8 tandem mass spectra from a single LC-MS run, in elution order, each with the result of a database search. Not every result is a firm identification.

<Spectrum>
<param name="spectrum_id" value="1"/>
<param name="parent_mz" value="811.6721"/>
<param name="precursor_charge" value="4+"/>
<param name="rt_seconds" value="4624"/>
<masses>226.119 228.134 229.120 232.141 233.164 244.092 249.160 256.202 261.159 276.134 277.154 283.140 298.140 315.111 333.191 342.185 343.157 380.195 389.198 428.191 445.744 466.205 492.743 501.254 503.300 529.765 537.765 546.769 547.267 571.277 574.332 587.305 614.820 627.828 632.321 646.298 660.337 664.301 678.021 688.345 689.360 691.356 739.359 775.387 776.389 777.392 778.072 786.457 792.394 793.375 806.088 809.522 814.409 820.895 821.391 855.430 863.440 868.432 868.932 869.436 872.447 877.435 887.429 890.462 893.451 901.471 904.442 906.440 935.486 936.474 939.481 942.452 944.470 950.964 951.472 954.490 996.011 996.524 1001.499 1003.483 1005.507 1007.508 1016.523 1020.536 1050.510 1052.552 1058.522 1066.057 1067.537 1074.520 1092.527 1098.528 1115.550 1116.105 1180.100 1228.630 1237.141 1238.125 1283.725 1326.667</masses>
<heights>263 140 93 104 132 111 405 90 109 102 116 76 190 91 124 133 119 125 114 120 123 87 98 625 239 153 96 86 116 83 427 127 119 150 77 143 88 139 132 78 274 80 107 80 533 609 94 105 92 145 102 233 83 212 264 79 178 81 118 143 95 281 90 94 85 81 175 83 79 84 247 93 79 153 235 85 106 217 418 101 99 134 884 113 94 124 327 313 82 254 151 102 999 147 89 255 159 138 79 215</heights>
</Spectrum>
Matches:
#1 YIDEQTVIHINPC(cam)GLFIIGGPQSDAGLTGR via the M+2 peak (confidence 0.90)
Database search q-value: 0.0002 | Protein match: S-adenosylmethionine synthase (PSYICH_LOCUS13499, A0A9P0D1E4) | Protein's organism: Psylliodes chrysocephalus | Order not fixed by the main ion series: Y1-I2, D3-N11, P12-C13, G26-L27, G29-R30
Fragment annotation: 1115.550 = y12 | 501.254 = y10²⁺ | 777.392 = y8 M+1 | 776.389 = y8 | 574.332 = y6 | 1001.499 = y10 | 249.160 = a2 | 1058.522 = y11 | 877.435 = b15²⁺ | 689.360 = y7 | 821.391 = b14²⁺ M+1 | 226.119 = int. PQ | 1228.630 = y13 | 503.300 = y5 | 951.472 = b16²⁺ M+1 | 1326.667 = b11 | 820.895 = b14²⁺ | 904.442 = y9 | 529.765 = y11²⁺ | 950.964 = b16²⁺ | 869.436 = b15-NH3²⁺ M+1 | 228.134 = int. IN | 1238.125 = y24-NH3²⁺ | 1007.508 = b17²⁺ | 233.164 = int. LF-CO | 333.191 = y3 | 614.820 = y13²⁺ | 868.932 = b15-NH3²⁺ | 277.154 = b2 | 244.092 = int. DAG | 261.159 = int. LF | 232.141 = y2 | 1098.528 = y12-NH3 | 492.743 = y10-NH3²⁺ | 942.452 = b16-NH3²⁺ | 229.120 = int. ID | 792.394 = b13²⁺ | 315.111 = int. PC(cam)G | 887.429 = y9-NH3 | 868.432 = b15-H2O²⁺ | 944.470 = b8-H2O | 688.345 = int. PC(cam)GLFI | 283.140 = int. GPQ

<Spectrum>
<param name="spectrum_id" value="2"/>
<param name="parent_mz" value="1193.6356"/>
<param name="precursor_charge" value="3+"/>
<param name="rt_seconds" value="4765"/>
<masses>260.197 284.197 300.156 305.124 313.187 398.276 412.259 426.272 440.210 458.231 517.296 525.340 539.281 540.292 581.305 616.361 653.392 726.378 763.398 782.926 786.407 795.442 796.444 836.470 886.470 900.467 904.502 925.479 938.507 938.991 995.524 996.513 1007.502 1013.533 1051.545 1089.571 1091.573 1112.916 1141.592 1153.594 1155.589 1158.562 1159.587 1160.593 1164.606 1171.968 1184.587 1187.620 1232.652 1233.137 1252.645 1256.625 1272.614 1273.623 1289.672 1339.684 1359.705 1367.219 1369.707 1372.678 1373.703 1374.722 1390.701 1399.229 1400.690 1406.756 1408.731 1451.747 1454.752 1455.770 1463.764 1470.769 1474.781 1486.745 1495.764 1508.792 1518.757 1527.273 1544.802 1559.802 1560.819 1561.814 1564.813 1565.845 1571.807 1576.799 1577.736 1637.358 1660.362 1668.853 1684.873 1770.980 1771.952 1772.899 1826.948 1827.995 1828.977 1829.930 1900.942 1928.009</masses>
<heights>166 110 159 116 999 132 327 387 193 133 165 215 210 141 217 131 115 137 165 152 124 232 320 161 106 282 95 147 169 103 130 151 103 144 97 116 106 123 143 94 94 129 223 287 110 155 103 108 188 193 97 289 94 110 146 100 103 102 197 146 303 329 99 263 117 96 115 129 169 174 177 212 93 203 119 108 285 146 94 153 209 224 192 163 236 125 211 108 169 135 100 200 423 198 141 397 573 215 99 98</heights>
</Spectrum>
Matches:
#1 IQALVQQGYLHEAILESLTTLDQLHM(ox)VEQIK via the M+1 peak (confidence 0.99)
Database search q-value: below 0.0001 | Protein match: Uncharacterized protein (PSYICH_LOCUS1579, A0A9P0CEA1) | Protein's organism: Psylliodes chrysocephalus | Order not fixed by the main ion series: I1-Q2, G8-L10, H11-A13, E28-Q29, I30-K31
Fragment annotation: 313.187 = b3 | 1771.952 = y15 | 426.272 = b4 | 1256.625 = y10 | 1518.757 = y26-NH3²⁺ | 900.467 = y7 | 1399.229 = y24²⁺ | 1571.807 = y13 | 525.340 = b5 | 1470.769 = y12 | 1369.707 = y11 | 1232.652 = y21²⁺ | 1454.752 = y25-NH3²⁺ | 938.507 = b17-H2O²⁺ | 1660.362 = y29-NH3²⁺ | 260.197 = y2 | 517.296 = y4 | 763.398 = y6 | 1171.968 = prec-CH4SO³⁺ | 782.926 = b14²⁺ | 996.513 = y8-NH3 | 1527.273 = y26²⁺ | 1013.533 = y8 | 1141.592 = y9 | 726.378 = b13²⁺ | 1668.853 = y29²⁺ | 398.276 = a4 | 616.361 = y5 | 995.524 = y8-H2O | 1451.747 = b13 | 1576.799 = y27²⁺ | 786.407 = y13²⁺ | 1112.916 = y29³⁺ | 653.392 = b6 | 284.197 = int. ALV | 1187.620 = prec-NH3³⁺ | 886.470 = y15²⁺ | 938.991 = b17-NH3²⁺ | 1367.219 = y24-CH4SO²⁺ | 1684.873 = y14 | 1900.942 = y16 | 1390.701 = y24-NH3²⁺ | 1406.756 = y12-CH4SO | 1155.589 = y20-NH3²⁺

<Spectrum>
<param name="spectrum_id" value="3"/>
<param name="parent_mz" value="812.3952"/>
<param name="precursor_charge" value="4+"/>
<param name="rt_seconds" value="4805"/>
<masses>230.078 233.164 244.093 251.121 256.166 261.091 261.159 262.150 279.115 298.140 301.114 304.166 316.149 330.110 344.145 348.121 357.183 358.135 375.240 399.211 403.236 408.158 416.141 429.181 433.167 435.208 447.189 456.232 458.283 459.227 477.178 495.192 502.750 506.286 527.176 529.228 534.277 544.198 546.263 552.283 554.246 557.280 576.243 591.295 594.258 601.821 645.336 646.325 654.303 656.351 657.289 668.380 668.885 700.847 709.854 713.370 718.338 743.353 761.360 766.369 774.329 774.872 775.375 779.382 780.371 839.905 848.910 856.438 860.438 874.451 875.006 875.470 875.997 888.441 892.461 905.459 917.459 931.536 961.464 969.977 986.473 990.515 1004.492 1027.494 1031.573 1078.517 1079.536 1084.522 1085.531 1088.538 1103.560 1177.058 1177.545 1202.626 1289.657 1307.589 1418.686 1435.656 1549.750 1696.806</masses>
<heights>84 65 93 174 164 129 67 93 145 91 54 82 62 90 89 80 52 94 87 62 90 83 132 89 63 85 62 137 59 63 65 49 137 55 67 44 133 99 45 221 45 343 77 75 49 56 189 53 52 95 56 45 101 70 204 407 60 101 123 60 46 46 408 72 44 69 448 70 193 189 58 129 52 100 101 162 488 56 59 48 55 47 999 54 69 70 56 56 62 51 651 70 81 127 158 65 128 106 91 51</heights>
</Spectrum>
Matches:
#1 VGVFMGSTIGENDQLFMESVVSGFGVTGHSR via the M+2 peak (confidence 0.98)
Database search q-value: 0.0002 | Protein match: Uncharacterized protein (PSYICH_LOCUS14928, A0A9P0GMS7) | Protein's organism: Psylliodes chrysocephalus | Order not fixed by the main ion series: V1-V3, S7-T8, G10-E11, N12-D13, S30-R31
Fragment annotation: 1004.492 = y10 | 1103.560 = y11 | 917.459 = y9 | 848.910 = y16²⁺ | 775.375 = y15²⁺ | 713.370 = y7 | 557.280 = y5 | 552.283 = y11²⁺ | 709.854 = y14²⁺ | 860.438 = y8 | 874.451 = b9-H2O | 645.336 = y13²⁺ | 251.121 = int. FM-CO | 256.166 = b3 | 905.459 = y17²⁺ | 1289.657 = y13 | 279.115 = int. FM | 456.232 = y4 | 502.750 = y10²⁺ | 534.277 = b5 | 416.141 = int. GEND | 261.091 = int. ME | 1418.686 = y14 | 1202.626 = y12 | 761.360 = b8-H2O | 1435.656 = b14 | 892.461 = b9 | 656.351 = y6 | 358.135 = int. NDQ | 262.150 = y2 | 244.093 = int. EN | 1549.750 = y15 | 298.140 = int. ESV-H2O | 330.110 = int. MES-H2O | 403.236 = b4 | 375.240 = a4 | 435.208 = int. GVFM | 230.078 = int. ND | 408.158 = int. FME | 304.166 = int. GVF | 348.121 = int. MES | 591.295 = b6 | 779.382 = b8 | 700.847 = y14-H2O²⁺ | 1078.517 = b11 | 1177.058 = y22²⁺ | 839.905 = y16-H2O²⁺ | 261.159 = int. LF | 233.164 = int. LF-CO | 1307.589 = b13 | 459.227 = y9²⁺ | 399.211 = y3 | 447.189 = int. MESV | 316.149 = int. ESV | 766.369 = y15-H2O²⁺ | 601.821 = y12²⁺ | 986.473 = y10-H2O | 301.114 = int. GEN | 357.183 = y7²⁺ | 1696.806 = y16 | 495.192 = int. FMES

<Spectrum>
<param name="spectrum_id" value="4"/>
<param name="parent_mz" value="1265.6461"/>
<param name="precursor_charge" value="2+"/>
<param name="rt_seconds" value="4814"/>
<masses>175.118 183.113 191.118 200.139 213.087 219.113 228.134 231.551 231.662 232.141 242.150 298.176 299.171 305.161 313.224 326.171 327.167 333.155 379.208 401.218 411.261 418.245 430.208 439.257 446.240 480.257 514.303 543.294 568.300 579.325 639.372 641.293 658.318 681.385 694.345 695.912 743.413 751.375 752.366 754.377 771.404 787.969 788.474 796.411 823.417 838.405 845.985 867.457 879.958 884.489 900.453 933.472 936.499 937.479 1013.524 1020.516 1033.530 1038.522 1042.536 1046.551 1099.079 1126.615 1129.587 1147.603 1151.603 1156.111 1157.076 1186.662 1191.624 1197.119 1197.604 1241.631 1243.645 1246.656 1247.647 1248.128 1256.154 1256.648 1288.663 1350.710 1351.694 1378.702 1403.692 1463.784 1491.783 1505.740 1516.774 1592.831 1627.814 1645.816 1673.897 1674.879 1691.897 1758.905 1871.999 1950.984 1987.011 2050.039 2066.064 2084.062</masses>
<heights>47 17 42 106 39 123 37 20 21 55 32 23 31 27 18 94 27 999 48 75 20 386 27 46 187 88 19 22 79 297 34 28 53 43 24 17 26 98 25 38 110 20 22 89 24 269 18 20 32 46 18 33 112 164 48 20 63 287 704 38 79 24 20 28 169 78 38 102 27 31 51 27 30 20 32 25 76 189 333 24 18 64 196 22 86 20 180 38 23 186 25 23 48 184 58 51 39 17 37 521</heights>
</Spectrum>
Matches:
#1 FANIPDILELDHLTVSGDVTFGR via the M+1 peak (confidence 0.90)
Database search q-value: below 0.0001 | Protein match: UTP--glucose-1-phosphate uridylyltransferase (PSYICH_LOCUS2641, A0A9P0CL36) | Protein's organism: Psylliodes chrysocephalus | Order not fixed by the main ion series: none
Fragment annotation: 333.155 = b3 | 1042.536 = y19²⁺ | 2084.062 = y19 | 418.245 = a4 | 1288.663 = y12 | 579.325 = y5 | 1038.522 = y10 | 838.405 = y8 | 1403.692 = y13 | 1256.648 = prec-NH3²⁺ | 446.240 = b4 | 1645.816 = y15 | 1758.905 = y16 | 1516.774 = y14 | 1151.603 = y11 | 937.479 = y9 | 219.113 = b2 | 936.499 = y17²⁺ | 771.404 = b7 | 200.139 = int. NI-CO | 751.375 = y7 | 326.171 = int. IPD | 480.257 = y4 | 1491.783 = b13 | 568.300 = int. PDILE | 1099.079 = y20²⁺ | 1156.111 = y21²⁺ | 1256.154 = prec-H2O²⁺ | 1378.702 = b12 | 1033.530 = y19-H2O²⁺ | 1871.999 = y17 | 232.141 = y2 | 658.318 = b6 | 1950.984 = b18 | 379.208 = y3 | 1691.897 = b15 | 1013.524 = b9 | 175.118 = y1 | 884.489 = b8 | 439.257 = int. IPDI | 681.385 = int. PDILEL | 191.118 = a2 | 1987.011 = y18 | 213.087 = int. PD | 754.377 = b7-NH3 | 1592.831 = b14 | 2066.064 = y19-H2O | 228.134 = int. NI | 879.958 = y16²⁺ | 299.171 = int. ANI | 641.293 = b6-NH3 | 305.161 = a3 | 1191.624 = y22²⁺ | 1241.631 = b11 | 743.413 = a7 | 1673.897 = b15-H2O | 823.417 = y15²⁺ | 1350.710 = a12 | 694.345 = y6 | 1126.615 = b10 | 1627.814 = y15-H2O | 1674.879 = b15-NH3 | 543.294 = b5 | 1463.784 = a13 | 1020.516 = y10-H2O | 867.457 = b8-NH3 | 2050.039 = b19

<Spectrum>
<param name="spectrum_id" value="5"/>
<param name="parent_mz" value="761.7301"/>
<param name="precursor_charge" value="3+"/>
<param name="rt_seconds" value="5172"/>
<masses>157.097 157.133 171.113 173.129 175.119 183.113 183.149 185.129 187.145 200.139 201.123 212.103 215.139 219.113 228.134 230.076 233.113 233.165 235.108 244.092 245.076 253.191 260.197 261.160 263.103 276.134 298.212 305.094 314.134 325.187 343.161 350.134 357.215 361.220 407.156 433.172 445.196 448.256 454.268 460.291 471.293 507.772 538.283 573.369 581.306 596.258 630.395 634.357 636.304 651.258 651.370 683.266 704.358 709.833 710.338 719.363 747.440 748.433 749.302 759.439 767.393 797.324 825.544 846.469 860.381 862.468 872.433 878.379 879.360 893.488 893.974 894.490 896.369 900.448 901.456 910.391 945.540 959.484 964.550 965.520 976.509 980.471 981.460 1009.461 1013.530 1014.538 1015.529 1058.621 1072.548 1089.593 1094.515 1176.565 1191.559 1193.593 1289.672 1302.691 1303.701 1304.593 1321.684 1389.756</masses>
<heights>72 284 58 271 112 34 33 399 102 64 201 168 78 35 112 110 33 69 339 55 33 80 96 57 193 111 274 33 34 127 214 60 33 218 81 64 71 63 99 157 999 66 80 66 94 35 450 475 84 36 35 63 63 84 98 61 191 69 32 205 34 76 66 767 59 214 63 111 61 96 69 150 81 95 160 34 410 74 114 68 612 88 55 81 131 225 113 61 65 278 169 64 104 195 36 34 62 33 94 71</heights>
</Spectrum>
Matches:
#1 ALIFGSDFQ(deam)NVINDIYPNLK via the M+1 peak (confidence 0.65)
#2 ALIFGSDFQN(deam)VINDIYPNLK via the M+1 peak (confidence 0.25)
Protein match: Very long-chain fatty acid transport protein (PSYICH_LOCUS1452, A0A9P0G527) | Protein's organism: Psylliodes chrysocephalus
Fragment annotation, assuming the first: 471.293 = y4 | 976.509 = y8 | 634.357 = y5 | 185.129 = b2 | 157.133 = a2 | 1089.593 = y9 | 298.212 = b3 | 862.468 = y7 | 343.161 = int. Q(deam)NV | 1193.593 = b11 | 747.440 = y6 | 1094.515 = b10 | 325.187 = int. PNL | 454.268 = y4-NH3 | 260.197 = y2 | 980.471 = b9 | 407.156 = int. FGSD | 959.484 = y8-NH3 | 1176.565 = b11-NH3 | 704.358 = b7 | 350.134 = int. SDF | 357.215 = y3-NH3

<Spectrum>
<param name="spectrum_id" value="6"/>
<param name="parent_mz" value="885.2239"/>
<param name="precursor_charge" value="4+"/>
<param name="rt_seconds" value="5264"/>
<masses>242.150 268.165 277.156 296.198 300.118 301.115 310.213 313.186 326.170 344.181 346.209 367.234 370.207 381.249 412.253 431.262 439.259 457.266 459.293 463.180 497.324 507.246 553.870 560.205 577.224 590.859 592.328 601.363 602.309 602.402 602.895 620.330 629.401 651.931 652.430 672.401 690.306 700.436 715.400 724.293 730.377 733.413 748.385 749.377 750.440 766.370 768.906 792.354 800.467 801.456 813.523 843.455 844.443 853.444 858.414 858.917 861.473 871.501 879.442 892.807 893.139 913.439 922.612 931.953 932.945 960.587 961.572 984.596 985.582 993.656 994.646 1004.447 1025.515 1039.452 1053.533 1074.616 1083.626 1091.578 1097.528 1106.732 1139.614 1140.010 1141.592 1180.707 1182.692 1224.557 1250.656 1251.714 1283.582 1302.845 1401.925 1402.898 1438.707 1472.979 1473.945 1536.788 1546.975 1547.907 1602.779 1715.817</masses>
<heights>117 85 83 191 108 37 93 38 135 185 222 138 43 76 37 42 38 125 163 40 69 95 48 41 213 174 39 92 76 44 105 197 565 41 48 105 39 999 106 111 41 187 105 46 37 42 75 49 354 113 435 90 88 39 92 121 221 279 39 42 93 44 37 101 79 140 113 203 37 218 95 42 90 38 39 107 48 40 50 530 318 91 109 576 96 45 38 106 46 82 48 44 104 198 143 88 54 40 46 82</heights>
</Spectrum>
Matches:
#1 LTELYLQPPNVDDKFLLPSDYNFIAGIIGAAK via the M+2 peak (confidence 0.80)
#2 LTELYLQPPN(deam)VDDKFLLPSDYNFIAGIIGAAK via the M+1 peak (confidence 0.10)
Protein match: Carboxylesterase type B domain-containing protein (PSYICH_LOCUS10710, A0A9P0D2I1) | Protein's organism: Psylliodes chrysocephalus
Fragment annotation, assuming the first: 700.436 = y8 | 629.401 = y7 | 813.523 = y9 | 346.209 = y4 | 861.473 = b7 | 577.224 = int. PSDYN | 620.330 = b5 | 733.413 = b6 | 344.181 = b3 | 459.293 = y5 | 960.587 = y10 | 326.170 = b3-H2O | 457.266 = b4 | 242.150 = int. IAG | 724.293 = int. PSDYNF | 1141.592 = y31³⁺ | 300.118 = int. PSD | 715.400 = b6-H2O | 507.246 = int. TELY | 843.455 = b7-H2O | 844.443 = b7-NH3 | 768.906 = y15²⁺ | 463.180 = int. PSDY | 313.186 = int. IGAA | 439.259 = b4-H2O

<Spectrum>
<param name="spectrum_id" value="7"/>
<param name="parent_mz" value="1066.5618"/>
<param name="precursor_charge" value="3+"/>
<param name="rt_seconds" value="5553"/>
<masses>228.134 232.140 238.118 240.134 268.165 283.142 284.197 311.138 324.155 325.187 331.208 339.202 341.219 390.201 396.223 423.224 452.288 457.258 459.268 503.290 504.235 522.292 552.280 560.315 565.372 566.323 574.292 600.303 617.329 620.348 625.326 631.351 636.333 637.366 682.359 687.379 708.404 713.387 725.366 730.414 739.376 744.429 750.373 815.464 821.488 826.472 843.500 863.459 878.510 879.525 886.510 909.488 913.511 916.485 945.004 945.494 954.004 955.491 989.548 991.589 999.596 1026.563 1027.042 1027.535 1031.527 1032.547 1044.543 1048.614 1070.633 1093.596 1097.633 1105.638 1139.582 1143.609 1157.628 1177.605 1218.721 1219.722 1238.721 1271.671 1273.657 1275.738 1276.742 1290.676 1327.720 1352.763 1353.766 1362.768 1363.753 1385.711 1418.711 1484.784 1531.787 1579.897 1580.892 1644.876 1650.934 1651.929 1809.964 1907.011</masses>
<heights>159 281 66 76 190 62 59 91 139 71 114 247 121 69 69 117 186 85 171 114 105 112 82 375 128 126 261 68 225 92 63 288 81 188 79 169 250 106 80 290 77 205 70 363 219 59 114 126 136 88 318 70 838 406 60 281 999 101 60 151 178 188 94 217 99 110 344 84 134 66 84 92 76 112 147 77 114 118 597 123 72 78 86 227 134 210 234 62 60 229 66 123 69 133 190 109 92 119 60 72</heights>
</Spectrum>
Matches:
#1 INLFEILGDQFPPEVVNNLQTQIDQVGR via the M+1 peak (confidence 0.99)
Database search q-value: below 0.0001 | Protein match: Uncharacterized protein (PSYICH_LOCUS12329, A0A9P0GIT2) | Protein's organism: Psylliodes chrysocephalus | Order not fixed by the main ion series: I1-N2, F4-E5, G8-Q10, E14-V16, T21-Q22, G27-R28
Fragment annotation: 954.004 = y17²⁺ | 916.485 = y8 | 1044.543 = y9 | 730.414 = b6 | 945.494 = y17-NH3²⁺ | 232.140 = y2 | 574.292 = y5 | 1385.711 = y12 | 1290.676 = b11 | 617.329 = b5 | 1027.535 = y18²⁺ | 459.268 = y4 | 687.379 = y6 | 228.134 = b2 | 1157.628 = y10 | 324.155 = int. PPE | 1484.784 = b13 | 1271.671 = y11 | 341.219 = b3 | 423.224 = int. PPEV | 503.290 = int. LFEI | 331.208 = y3 | 843.500 = b7 | 522.292 = int. PPEVV | 1143.609 = b10 | 713.387 = b6-NH3 | 636.333 = y11²⁺ | 1177.605 = y21²⁺ | 1907.011 = y17 | 1273.657 = b11-NH3 | 390.201 = int. LFE | 600.303 = b5-NH3 | 1809.964 = y16 | 945.004 = y17-H2O²⁺ | 826.472 = b7-NH3 | 284.197 = int. ILG

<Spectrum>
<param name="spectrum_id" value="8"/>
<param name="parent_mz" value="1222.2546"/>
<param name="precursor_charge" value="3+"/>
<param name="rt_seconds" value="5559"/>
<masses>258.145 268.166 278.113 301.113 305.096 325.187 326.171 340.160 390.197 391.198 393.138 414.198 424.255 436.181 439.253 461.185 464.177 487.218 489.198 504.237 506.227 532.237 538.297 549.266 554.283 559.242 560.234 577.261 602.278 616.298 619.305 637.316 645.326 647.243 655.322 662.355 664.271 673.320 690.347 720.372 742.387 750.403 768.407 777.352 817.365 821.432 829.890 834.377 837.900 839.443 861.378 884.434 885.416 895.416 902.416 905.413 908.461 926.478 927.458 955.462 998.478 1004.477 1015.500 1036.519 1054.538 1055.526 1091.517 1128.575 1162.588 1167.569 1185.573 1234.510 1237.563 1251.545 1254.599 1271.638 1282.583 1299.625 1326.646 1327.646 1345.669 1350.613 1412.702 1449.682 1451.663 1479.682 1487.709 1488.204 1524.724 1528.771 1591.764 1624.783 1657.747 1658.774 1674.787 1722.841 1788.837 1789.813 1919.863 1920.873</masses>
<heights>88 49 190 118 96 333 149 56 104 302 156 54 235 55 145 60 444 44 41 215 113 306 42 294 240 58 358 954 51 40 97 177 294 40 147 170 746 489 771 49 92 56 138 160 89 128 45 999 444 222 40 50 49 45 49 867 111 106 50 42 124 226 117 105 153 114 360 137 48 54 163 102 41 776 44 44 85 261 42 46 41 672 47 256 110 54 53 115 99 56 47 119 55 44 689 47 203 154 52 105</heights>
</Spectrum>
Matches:
#1 IADNYIPDLIDTLASQMN(deam)PQVVC(cam)SVAGLC(cam)NNEK via the M+1 peak (confidence 0.50)
#2 IADNYIPDLIDTLASQMNPQVVC(cam)SVAGLC(cam)NNEK via the M+2 peak (confidence 0.35)
Protein match: Pulmonary surfactant-associated protein B (PSYICH_LOCUS5570, A0A9P0CT77) | Protein's organism: Psylliodes chrysocephalus
Fragment annotation, assuming the first: 834.377 = y7 | 577.261 = b5 | 905.413 = y8 | 1251.545 = y11 | 690.347 = b6 | 664.271 = y5 | 1674.787 = y15 | 1350.613 = y12 | 673.320 = b6-NH3 | 464.177 = int. ADNY | 837.900 = y15²⁺ | 1091.517 = y10 | 560.234 = b5-NH3 | 325.187 = int. PQV | 391.198 = int. NYI | 549.266 = a5 | 1449.682 = y13 | 554.283 = int. PDLID | 424.255 = int. PQVV | 1004.477 = y9 | 504.237 = y4 | 278.113 = int. NY | 662.355 = a6 | 777.352 = y6 | 393.138 = int. DNY | 1789.813 = y16 | 326.171 = int. IPD | 439.253 = int. IPDL | 1128.575 = b10 | 998.478 = b9-NH3 | 301.113 = int. ADN | 1015.500 = b9 | 1488.204 = y27²⁺ M+1 | 506.227 = int. DNYI | 1920.873 = y17 | 390.197 = y3 | 1234.510 = y11-NH3 | 817.365 = y7-NH3 | 258.145 = y2-H2O | 559.242 = b5-H2O | 1528.771 = b14 | 1657.747 = y15-NH3 | 414.198 = b4 | 1487.709 = y27²⁺ | 902.416 = b8 | 1327.646 = b12-NH3 | 895.416 = y16²⁺ | 487.218 = y4-NH3 | 1326.646 = b12-H2O | 647.243 = y5-NH3

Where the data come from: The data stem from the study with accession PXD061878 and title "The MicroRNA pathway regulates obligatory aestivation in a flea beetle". The material is from Psylliodes chrysocephalus. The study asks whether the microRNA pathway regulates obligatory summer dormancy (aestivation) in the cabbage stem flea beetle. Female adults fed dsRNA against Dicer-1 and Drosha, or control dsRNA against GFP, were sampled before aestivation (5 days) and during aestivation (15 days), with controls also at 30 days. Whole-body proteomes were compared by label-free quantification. Sample conditions: material: whole body, adult females (pool of 4). The peptides result from digestion with trypsin. Acquisition: HCD on Q Exactive.